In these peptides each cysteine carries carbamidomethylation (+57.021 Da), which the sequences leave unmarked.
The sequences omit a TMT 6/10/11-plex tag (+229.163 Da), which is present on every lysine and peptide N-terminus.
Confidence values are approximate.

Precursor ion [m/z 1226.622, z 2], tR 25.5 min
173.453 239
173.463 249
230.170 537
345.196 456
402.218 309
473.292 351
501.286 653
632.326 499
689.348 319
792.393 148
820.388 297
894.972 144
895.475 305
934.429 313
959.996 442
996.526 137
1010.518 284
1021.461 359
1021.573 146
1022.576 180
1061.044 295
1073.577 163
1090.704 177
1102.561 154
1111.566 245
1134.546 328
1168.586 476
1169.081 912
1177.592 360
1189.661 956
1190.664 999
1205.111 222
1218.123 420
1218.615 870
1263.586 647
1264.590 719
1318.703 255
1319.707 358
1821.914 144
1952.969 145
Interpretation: DGVMGMNSIEPAKETTTNV - 99%
PTMs: only the fixed ones; Intensity explained: 62%; Source protein: Solute carrier family 2, facilitated glucose transporter member 14 (SLC2A14, Q8TDB8); Protein positions: 502-520; Protein's organism: Homo sapiens
Peaks accounted for:
230.170	cleaved tag
345.196	b1
402.218	b2
473.292	a3
501.286	b3
632.326	b4
689.348	b5
792.393	a6
820.388	b6
894.972	b13^2+
895.475	b13^2+ 13C
934.429	b7
1021.461	b8
1021.573	y7
1022.576	y7 13C
1102.561	b17-17^2+
1134.546	b9
1189.661	y9
1190.664	y9 13C
1263.586	b10
1264.590	b10 13C
1318.703	y10
1319.707	y10 13C

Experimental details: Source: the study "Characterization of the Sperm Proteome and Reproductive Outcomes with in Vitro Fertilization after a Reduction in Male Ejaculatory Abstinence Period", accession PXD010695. The sample is from Homo sapiens. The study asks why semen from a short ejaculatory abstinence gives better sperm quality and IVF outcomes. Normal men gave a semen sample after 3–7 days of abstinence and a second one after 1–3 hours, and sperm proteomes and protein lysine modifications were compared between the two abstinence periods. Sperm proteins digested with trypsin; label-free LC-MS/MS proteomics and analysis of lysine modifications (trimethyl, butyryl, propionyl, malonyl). Peptides were produced with trypsin as the protease. Instrument: Orbitrap Fusion; fragmentation: HCD.